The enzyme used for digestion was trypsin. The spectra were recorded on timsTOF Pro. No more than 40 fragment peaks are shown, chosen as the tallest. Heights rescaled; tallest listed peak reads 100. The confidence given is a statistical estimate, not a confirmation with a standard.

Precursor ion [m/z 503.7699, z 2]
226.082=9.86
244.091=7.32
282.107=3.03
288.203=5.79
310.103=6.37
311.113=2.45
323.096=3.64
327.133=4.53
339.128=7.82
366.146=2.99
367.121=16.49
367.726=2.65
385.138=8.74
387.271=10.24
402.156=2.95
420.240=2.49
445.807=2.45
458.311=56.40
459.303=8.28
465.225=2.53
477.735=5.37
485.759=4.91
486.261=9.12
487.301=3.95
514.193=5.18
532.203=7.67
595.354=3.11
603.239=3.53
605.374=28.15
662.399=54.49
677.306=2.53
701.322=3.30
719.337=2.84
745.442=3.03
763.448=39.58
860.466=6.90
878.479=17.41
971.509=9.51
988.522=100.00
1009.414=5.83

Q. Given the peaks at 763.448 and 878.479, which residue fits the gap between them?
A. The gap comes to 115.031. The residue that fits is aspartate (D), residue mass 115.027.

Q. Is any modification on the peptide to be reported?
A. No, none.

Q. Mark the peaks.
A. b2-H2O = 226.082 | b2 = 244.091 | y2 = 288.203 | b3-H2O = 327.133 | b4-NH3 = 385.138 | y3 = 387.271 | b4 = 402.156 | y4 = 458.311 | b5-NH3 = 532.203 | b6-NH3 = 603.239 | y5 = 605.374 | y6 = 662.399 | b7-H2O = 701.322 | b7 = 719.337 | y7-H2O = 745.442 | y7 = 763.448 | y8-H2O = 860.466 | y8 = 878.479

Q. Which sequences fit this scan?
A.
1) QDTGFAVIR	almost certain, 99%

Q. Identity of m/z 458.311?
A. You are looking at y4 at m/z 458.311, which corresponds to the last 4 residues (AVIR), charge 1+.